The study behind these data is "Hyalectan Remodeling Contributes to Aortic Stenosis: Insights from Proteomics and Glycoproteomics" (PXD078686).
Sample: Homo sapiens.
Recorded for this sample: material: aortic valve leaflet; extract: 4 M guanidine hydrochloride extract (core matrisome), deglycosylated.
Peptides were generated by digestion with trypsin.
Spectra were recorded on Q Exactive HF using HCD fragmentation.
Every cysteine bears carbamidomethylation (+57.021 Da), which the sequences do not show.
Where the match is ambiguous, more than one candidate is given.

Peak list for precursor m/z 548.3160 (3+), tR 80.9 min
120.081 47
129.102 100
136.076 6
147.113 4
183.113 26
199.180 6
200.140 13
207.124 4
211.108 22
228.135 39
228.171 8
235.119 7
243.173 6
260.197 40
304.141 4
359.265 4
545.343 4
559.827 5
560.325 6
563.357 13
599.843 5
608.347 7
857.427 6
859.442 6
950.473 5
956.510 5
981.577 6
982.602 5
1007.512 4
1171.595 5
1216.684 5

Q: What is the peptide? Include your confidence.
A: LNLSPHGTFLGFVKL
How sure: 99%
Other contenders: none close

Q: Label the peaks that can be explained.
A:
imm. F	120.08
y2	260.20
b2	228.14
b2-NH3	211.11
a2	200.14
y5	563.36
internal-VK	228.17
internal-PH	235.12
y11 2+	608.35
y10 2+ M+1	560.33
y9	981.58
y2-NH3	243.17
y10 2+	559.83
y11-NH3 2+	599.84
b9-NH3	950.47
internal-PH-CO	207.12
y3	359.27

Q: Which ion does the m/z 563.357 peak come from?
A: The ion y5 accounts for m/z 563.357: the last 5 residues (GFVKL), charge 1+.

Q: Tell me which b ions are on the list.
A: b2.

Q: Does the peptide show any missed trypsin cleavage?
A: Count: 1. Location: after K14.